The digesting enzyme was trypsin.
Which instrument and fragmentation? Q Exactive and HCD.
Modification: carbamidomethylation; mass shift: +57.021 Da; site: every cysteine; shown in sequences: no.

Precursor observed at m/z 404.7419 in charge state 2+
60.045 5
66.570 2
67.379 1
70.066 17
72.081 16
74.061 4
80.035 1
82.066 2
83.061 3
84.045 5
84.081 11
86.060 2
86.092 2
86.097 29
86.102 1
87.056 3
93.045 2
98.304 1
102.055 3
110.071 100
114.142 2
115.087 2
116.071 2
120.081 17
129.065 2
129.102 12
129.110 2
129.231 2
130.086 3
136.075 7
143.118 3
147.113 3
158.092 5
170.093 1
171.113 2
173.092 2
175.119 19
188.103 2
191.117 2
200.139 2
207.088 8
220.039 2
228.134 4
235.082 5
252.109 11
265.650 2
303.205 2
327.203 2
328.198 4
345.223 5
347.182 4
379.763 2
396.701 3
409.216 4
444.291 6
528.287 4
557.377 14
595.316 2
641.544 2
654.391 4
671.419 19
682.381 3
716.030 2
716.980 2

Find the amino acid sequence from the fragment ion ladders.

With a charge of 2+, the precursor at m/z 404.7419 amounts to 807.469 Da as a neutral molecule.

Reading the y ions from the C-terminus, with water plus a proton (19.018) as the start:
y1 175.119: +156.101 = R
y3 345.223: +170.104 = a gap consistent with A + V, or G + L/I
y4 444.291: +99.068 = V
y5 557.377: +113.086 = L/I
y6 671.419: +114.042 = N
Remaining mass between the last y ion and MH+: 137.06 = H

So far the sequence reads HNLV[170.104 Da]R, with masses in place of the unread parts. Each L may be isoleucine.

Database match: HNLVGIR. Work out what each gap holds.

Gap 170.104 -> GI (170.106)
Its calculated mass is 807.472 Da, and the precursor gives 807.469.

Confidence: confident
Fragment matches: 72.08 imm(V), 86.10 imm(L/I), 87.06 imm(N), 110.07 imm(H), 143.12 int(GI-28), 158.09 y1-17, 171.11 int(GI), 175.12 y1, 200.14 int(NL-28), 228.13 int(NL), 235.08 b2-17, 252.11 b2, 327.20 int(NLV), 328.20 y3-17, 345.22 y3, 347.18 b3-18, 444.29 y4, 557.38 y5, 654.39 y6-17, 671.42 y6